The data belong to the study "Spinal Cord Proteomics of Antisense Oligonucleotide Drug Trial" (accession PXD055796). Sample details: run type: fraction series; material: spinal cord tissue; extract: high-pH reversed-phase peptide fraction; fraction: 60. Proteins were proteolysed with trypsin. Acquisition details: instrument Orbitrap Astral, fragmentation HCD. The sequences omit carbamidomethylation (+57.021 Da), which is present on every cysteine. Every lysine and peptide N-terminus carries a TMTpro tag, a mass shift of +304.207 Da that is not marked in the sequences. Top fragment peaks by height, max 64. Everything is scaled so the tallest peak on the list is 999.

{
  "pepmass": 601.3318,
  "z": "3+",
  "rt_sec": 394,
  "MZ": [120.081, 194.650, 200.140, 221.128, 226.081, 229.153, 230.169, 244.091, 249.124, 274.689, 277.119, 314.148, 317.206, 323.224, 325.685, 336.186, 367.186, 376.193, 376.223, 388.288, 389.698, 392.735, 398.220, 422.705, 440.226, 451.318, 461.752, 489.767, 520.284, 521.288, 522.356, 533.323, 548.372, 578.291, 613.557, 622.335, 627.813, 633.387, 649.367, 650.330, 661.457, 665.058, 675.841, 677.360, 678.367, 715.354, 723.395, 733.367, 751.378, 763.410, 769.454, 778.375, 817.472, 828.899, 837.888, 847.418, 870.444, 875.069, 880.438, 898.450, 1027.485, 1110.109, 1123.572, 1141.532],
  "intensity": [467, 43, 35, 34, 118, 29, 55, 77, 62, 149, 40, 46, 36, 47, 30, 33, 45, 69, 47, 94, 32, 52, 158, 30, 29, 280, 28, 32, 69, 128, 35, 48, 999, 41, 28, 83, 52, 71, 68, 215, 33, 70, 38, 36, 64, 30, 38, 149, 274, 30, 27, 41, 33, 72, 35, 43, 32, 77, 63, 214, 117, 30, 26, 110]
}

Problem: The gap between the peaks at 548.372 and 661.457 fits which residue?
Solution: Between the peaks lies a gap of 113.085, matching leucine or isoleucine (L/I), for which the residue mass is 113.084.

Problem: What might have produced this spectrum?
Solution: TDETFENLPK - firm

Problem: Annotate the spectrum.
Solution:
| m/z | ion |
|---|---|
| 120.081 | imm F |
| 221.128 | int(TF-CO) |
| 226.081 | int(EN-H2O) |
| 244.091 | int(EN) |
| 249.124 | int(TF) |
| 274.689 | y2++ |
| 277.119 | int(FE) |
| 451.318 | y1 |
| 521.288 | b2 |
| 548.372 | y2 |
| 622.335 | a3 |
| 650.330 | b3 |
| 661.457 | y3 |
| 733.367 | b4-H2O |
| 751.378 | b4 |
| 880.438 | b5-H2O |
| 898.450 | b5 |
| 1027.485 | b6 |
| 1141.532 | b7 |

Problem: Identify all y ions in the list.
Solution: y1, y2 and y3.

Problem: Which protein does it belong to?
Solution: Ankyrin-2 (ANK2, Q01484), residues 2879 to 2888.

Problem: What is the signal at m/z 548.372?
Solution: m/z 548.372: y2, the last 2 residues (PK), charge 1+.